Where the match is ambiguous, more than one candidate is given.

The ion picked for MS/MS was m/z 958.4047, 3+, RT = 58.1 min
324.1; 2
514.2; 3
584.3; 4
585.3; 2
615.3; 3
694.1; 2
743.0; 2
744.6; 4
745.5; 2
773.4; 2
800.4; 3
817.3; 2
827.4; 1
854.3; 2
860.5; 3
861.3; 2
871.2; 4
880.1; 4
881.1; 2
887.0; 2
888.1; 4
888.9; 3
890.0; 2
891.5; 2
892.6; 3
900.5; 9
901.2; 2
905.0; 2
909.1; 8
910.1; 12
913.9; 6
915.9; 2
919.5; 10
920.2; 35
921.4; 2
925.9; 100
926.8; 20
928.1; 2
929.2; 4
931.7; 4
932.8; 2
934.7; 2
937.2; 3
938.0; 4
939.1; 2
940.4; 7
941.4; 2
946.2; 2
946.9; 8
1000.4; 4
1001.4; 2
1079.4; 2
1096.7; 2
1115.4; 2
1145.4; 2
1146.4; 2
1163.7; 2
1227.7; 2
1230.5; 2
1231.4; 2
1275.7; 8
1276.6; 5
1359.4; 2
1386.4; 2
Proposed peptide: RS[+79.9663]PQGSSESTSSDKEDDEATDYVFR - likely / RSPQGS[+79.9663]SESTSSDKEDDEATDYVFR - unlikely
Positional isomers that this scan does not fully resolve.
Precursor neutral mass: 2872.192 Da
Identified fragments (best match):
584.3: y4
800.4: y6
1000.4: y8
1115.4: y9
744.6: y12++
1275.7: y23++
909.1: b8
1386.4: b13
937.2: b17++
854.3: y7-NH3
773.4: b15-H3PO4++
888.1: b17-H3PO4++
900.5: b24+++ or y24-H2O+++
925.9: precursor-H3PO4+++
585.3: y4 M+1
1001.4: y8 M+1

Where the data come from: Taxon: Mus musculus. The peptides result from digestion with trypsin. The spectra come from LTQ Orbitrap Elite, and fragmentation was by CID. Fragment masses are of low resolution, good to about 0.5 m/z.